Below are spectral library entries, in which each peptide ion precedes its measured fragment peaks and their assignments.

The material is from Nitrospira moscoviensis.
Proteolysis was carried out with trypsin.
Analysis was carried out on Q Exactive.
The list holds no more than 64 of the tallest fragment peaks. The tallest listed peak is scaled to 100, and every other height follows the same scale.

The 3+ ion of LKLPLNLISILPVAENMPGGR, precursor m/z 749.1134
157.134	6
159.091	6
169.134	35 <b3-H2O^2+>
173.129	7 <int. IS-CO>
175.119	15 <y1>
183.150	9 <int. LP-CO>
187.144	5
197.129	18 <int. PV>
199.181	4
200.140	4 <int. LN-CO>
201.124	7 <int. IS>
211.144	8 <int. LP>
212.103	4 <int. PGG>
215.140	6
227.103	4
228.135	6 <int. LN>
240.098	3
242.187	9 <b2>
244.094	5 <int. EN>
268.166	9 <int. PVA>
270.146	4
270.180	5
296.198	3
315.131	4 <int. AEN>
325.188	11 <int. PLN>
326.185	6
341.221	4 <int. LNL>
355.270	5 <b3>
369.186	12 <y4-NH3>
386.215	35 <y4>
397.208	5 <int. PVAE>
402.247	5
410.282	4
438.272	17 <int. LPLN>
487.828	4 <b9-H2O^2+>
511.250	4 <int. PVAEN>
514.255	11 <y10^2+>
517.257	10 <y5>
551.358	11 <int. PLNLI>
620.377	7
631.299	24 <y6>
638.390	4 <int. PLNLIS>
642.286	5
668.472	3
679.455	6 <b6>
733.465	7
734.458	4
760.341	20 <y7>
792.538	8 <b7>
831.379	50 <y8>
870.526	4
871.525	5
905.620	4 <b8>
930.447	14 <y9>
970.592	4
974.647	10 <b9-H2O>
992.654	11 <b9>
1010.475	6 <y10-NH3>
1027.500	100 <y10>
1088.731	4
1105.736	11 <b10>
1140.580	5 <y11>
1218.833	4
1340.704	3 <y13>
Estimated confidence: secure, 99%

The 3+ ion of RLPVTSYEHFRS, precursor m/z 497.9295
104.054	16
110.072	67 <imm(H)>
112.087	9 <imm(R-NH3)>
120.081	25 <imm(F)>
123.081	9
129.103	58
130.087	13
136.076	100 <imm(Y)>
147.113	15
157.109	9
169.134	7
175.120	29 <b3-H2O^2+>
183.151	11 <int. LP-CO>
184.127	9 <b3^2+>
199.181	7
201.124	7 <int. VT>
206.101	14
211.145	8 <int. LP>
223.107	11
225.172	7
233.165	6
246.156	6
251.122	50
253.105	20
253.143	14
255.121	14
257.140	7 <int. HF-CO>
262.152	8 <y2>
266.100	10
267.120	10
270.193	56 <b2>
271.115	11
273.643	20 <y4^2+>
279.117	12
283.115	10
285.135	9 <int. HF>
304.161	21
322.188	7
409.220	29 <y3>
438.320	23 <a4>
448.229	6
459.246	7
466.315	35 <b4>
529.253	6 <y4-NH3>
546.279	43 <y4>
549.353	20 <b5-H2O>
567.360	8 <b5>
604.268	25
626.395	8 <a6>
636.385	16 <b6-H2O>
654.397	22 <b6>
657.305	7 <y5-H2O>
675.324	25 <y5>
717.353	32
763.413	6
779.415	7
789.455	9
817.448	8 <b7>
838.383	17 <y6>
864.420	12
918.504	6
925.415	12 <y7>
946.480	7
1026.452	8 <y8>
Estimated confidence: secure, 99%

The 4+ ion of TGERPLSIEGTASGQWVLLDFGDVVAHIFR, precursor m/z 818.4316
227.175	12 <int. LL>
229.118	15 <int. LD>
235.109	13
240.134	11
241.134	11
252.098	12
258.162	35 <int. WV-CO>
273.120	25 <int. SGQ>
286.158	30 <int. WV>
320.126	13 <int. DFG>
322.188	35 <y2>
342.206	15 <int. LLD>
372.166	18 <int. GQW>
387.191	9 <int. SIEG>
397.188	10
399.240	15 <int. WVL>
413.743	10
415.181	20
435.272	29 <y3>
444.221	27 <b4>
459.199	17 <int. SGQW>
471.238	9 <int. GQWV>
492.263	12 <b9^2+>
520.778	9 <b10^2+>
558.267	14
562.293	20 <b11-H2O^2+>
572.333	43 <y4>
580.813	17 <y10^2+>
583.812	13
597.812	10 <b12-H2O^2+>
626.354	12
627.348	11
638.329	18 <y11^2+>
643.371	72 <y5>
654.357	30 <b6>
694.872	18 <y12^2+>
695.374	18 <y12^2+ isotope>
713.399	12 <a7>
723.380	37 <b7-H2O>
741.391	66 <b7>
742.436	62 <y6>
751.415	18 <y13^2+>
800.951	9 <y14^2+>
826.481	34 <a8>
827.499	17
841.510	49 <y7>
854.475	74 <b8>
894.483	11
955.513	16
956.532	36 <y8>
983.515	62 <b9>
994.496	10
1013.554	100 <y9>
1040.537	31 <b10>
1123.576	15 <b11-H2O>
1141.588	16 <b11>
1160.621	78 <y10>
1184.624	15 <a12>
1212.628	15 <b12>
1275.651	93 <y11>
1388.735	65 <y12>
1484.743	17 <b15>
1501.820	64 <y13>
1600.880	18 <y14>
Estimated confidence: secure, 99%

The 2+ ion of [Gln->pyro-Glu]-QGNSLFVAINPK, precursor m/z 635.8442
101.072	11 <imm(Q)>
102.056	33
110.072	63
116.071	7
120.081	88 <imm(F)>
129.066	8
129.103	67 <y1-H2O>
130.066	9
130.087	11 <y1-NH3>
136.076	43
141.102	9
143.119	9 <int. VA-CO>
144.081	9
147.113	23 <y1>
157.134	21 <int. AI-CO>
159.092	16
169.061	12 <b2>
171.113	19 <int. VA>
175.119	33
183.150	8
185.129	10 <int. AI>
186.125	8
199.108	32
201.124	10 <int. SL>
204.135	16
215.139	18
219.150	8 <int. FV-CO>
219.175	13
226.155	13 <y2-H2O>
227.103	10
228.135	9 <int. IN>
229.119	8
233.166	10
243.135	9
244.166	73 <y2>
247.145	11 <int. FV>
272.173	26
283.104	29 <b3>
298.140	10
299.171	8 <int. AIN>
300.157	7
318.182	16 <int. FVA>
324.131	7
325.115	10
328.151	37
332.230	8
341.183	17 <y3-NH3>
342.141	19 <a4>
352.126	100 <b4-H2O>
358.209	41 <y3>
370.136	54 <b4>
420.188	8
427.218	12
437.214	18
438.205	9
465.210	27 <b5-H2O>
471.292	10 <y4>
483.217	13 <b5>
542.331	32 <y5>
630.292	8 <b6>
641.399	22 <y6>
744.456	9
788.467	28 <y7>
843.522	10
Estimated confidence: secure, 99%

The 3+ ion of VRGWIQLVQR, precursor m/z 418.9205
87.101	5
97.066	5
101.072	36 <imm(Q)>
109.065	7
110.061	4
110.072	6
111.044	4
112.088	5 <imm(R-NH3)>
113.060	4
115.087	4
120.081	22
122.097	4
123.081	17
125.061	4
129.066	5
129.102	13
130.065	20
130.087	8
136.076	14
137.097	4
139.076	4
147.113	14
149.024	15
149.072	7
155.107	7
158.094	6 <y1-NH3>
159.092	5 <imm(W)>
165.092	5
169.087	5
175.119	43 <y1>
183.102	29
185.166	6
197.130	4
198.129	9
201.112	100
218.138	13
228.135	6
236.146	9
239.151	10 <b2-NH3>
250.143	6 <b4^2+>
256.177	7 <b2>
268.142	6
269.125	5
270.177	5
286.152	21 <y2-NH3>
292.688	13
303.178	20 <y2>
313.194	11 <b3>
315.053	6
344.185	14
401.252	4
402.241	42 <y3>
455.309	7
470.364	4
471.284	29 <a4>
499.278	46 <b4>
515.331	48 <y4>
584.369	22 <a5>
612.360	20 <b5>
626.364	24 <y5-NH3>
629.388	5
643.392	15 <y5>
712.428	4 <a6>
740.415	8 <b6>
Estimated confidence: secure, 99%